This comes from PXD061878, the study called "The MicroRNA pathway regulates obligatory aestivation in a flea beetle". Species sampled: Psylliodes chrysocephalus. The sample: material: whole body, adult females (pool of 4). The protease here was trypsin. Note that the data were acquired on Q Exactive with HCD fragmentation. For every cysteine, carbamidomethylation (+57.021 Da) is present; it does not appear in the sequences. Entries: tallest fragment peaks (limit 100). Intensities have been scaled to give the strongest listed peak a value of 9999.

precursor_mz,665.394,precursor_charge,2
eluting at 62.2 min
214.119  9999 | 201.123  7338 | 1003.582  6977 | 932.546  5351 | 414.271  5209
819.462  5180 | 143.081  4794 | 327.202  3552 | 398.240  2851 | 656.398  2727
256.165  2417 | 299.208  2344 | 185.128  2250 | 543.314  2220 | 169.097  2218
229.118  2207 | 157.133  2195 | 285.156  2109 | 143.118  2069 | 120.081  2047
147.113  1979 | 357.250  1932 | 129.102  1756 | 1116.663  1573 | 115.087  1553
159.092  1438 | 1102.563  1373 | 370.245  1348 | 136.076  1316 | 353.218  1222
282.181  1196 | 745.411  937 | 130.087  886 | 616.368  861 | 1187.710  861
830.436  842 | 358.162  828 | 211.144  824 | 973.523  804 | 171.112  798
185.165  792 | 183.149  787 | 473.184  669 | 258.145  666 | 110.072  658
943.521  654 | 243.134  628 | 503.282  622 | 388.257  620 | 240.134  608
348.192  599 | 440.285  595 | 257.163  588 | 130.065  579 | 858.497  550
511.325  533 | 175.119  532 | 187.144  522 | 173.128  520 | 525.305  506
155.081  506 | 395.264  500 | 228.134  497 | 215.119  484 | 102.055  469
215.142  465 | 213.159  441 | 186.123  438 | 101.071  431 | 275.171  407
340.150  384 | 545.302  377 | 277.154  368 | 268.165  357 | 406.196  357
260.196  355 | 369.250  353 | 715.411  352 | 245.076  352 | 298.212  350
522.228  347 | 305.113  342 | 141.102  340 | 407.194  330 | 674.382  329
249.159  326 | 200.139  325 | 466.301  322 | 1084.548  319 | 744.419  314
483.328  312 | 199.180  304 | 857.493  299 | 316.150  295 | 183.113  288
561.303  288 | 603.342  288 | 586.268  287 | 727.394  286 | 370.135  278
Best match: AAALALYLEGPLK, probability 0.99
PTMs: none | Molecular formula: C63H104N14O17 | Monoisotopic mass: 1328.7704 Da | Bonds covered: 11 of 12 | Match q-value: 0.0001 | From protein: Ragulator complex protein LAMTOR2 homolog (PSYICH_LOCUS5739, A0A9P0CS58) | Residues: 108-120 | Organism: Psylliodes chrysocephalus | Measured neutral mass: 1328.773 Da
Peak annotations: 214.119: b3, 1003.582: y9, 932.546: y8, 414.271: y4, 819.462: y7, 143.081: b2, 327.202: b4, 398.240: b5, 656.398: y6, 256.165: internal AAL, 299.208: a4, 185.128: internal AL, 543.314: y5, 157.133: internal AL-CO, 147.113: y1, 357.250: y3, 129.102: y1-H2O, 1116.663: y10, 115.087: a2, 370.245: a5, 136.076: Imm-Y, 130.087: y1-NH3, 1187.710: y11, 211.144: internal PL, 183.149: internal PL-CO, 243.134: internal LE, 348.192: internal ALY, 511.325: b6, 525.305: y5-H2O, 155.081: internal GP, 102.055: Imm-E, 186.123: a3, 277.154: internal LY, 268.165: internal GPL, 406.196: internal YLE, 260.196: y2, 369.250: internal ALAL, 298.212: internal LAL, 674.382: b7, 249.159: internal LY-CO, 483.328: a6